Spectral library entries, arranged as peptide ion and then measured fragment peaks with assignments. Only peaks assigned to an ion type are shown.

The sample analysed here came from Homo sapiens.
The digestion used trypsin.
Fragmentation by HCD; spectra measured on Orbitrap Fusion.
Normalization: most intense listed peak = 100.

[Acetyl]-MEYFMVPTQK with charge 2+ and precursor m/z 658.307
120.080 | 12 "Imm-F"
136.075 | 25 "Imm-Y"
174.058 | 33 "b1"
303.101 | 46 "b2"
466.163 | 44 "b3"
473.272 | 100 "y4"
572.343 | 27 "y5"
703.382 | 33 "y6"
850.453 | 21 "y7"
How sure: 0.99

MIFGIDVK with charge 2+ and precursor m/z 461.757
120.081 | 10 "Imm-F"
129.102 | 13 "y1-H2O"
147.113 | 10 "y1"
217.137 | 100 "a2"
245.132 | 12 "b2"
246.182 | 20 "y2"
286.139 | 8 "internal-GID"
318.181 | 5 "internal-IFG"
361.207 | 10 "y3"
433.208 | 17 "internal-FGID"
531.317 | 13 "y5"
678.382 | 48 "y6"
791.468 | 9 "y7"
How sure: 0.99